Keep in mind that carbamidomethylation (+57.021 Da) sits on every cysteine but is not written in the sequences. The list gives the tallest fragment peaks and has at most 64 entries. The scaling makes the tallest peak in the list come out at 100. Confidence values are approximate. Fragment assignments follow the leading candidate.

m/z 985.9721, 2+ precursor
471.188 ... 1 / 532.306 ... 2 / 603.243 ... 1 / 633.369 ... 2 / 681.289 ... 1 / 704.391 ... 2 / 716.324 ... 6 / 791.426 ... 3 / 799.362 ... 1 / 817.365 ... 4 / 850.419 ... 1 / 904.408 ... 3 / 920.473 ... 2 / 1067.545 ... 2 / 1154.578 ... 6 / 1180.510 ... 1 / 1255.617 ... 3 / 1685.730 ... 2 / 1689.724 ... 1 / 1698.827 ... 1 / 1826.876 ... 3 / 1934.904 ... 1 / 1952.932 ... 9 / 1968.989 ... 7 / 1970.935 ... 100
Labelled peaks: [(532.306, "y6"), (633.369, "y7 +T"), (704.391, "y8 +A"), (791.426, "y9 +S"), (920.473, "y10 +E"), (1067.545, "y11 +F"), (1154.578, "y12 +S"), (1255.617, "y13 +T"), (1698.827, "y17"), (1826.876, "y18 +Q"), (603.243, "b6"), (716.324, "b7 +L"), (817.365, "b8 +T"), (904.408, "b9 +S"), (1180.510, "b11 +FE"), (471.188, "b5-NH3"), (799.362, "b8-H2O"), (1970.935, "precursor")]
Candidate sequences:
1) GSQQSDLTSFESATGAGLSK | 0.99
Monoisotopic mass: 1969.9229 Da
Mass error: +3.4 ppm
Matched intensity: 87%
Precursor neutral mass: 1969.930 Da
Termini: one end was not made by the enzyme

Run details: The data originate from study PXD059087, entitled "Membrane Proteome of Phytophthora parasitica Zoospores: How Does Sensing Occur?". Organism of origin: Phytophthora nicotianae. Experimental condition: material: zoospore flagella membrane fraction; time: zoospore stage; medium: V8 liquid medium, then 2% water agar for 7 days, zoospores released in water; extract: membrane-enriched (Mem-PER), SDS-PAGE gel band in-gel tryptic digest. The proteins underwent trypsin digestion. Acquisition instrument: timsTOF Pro.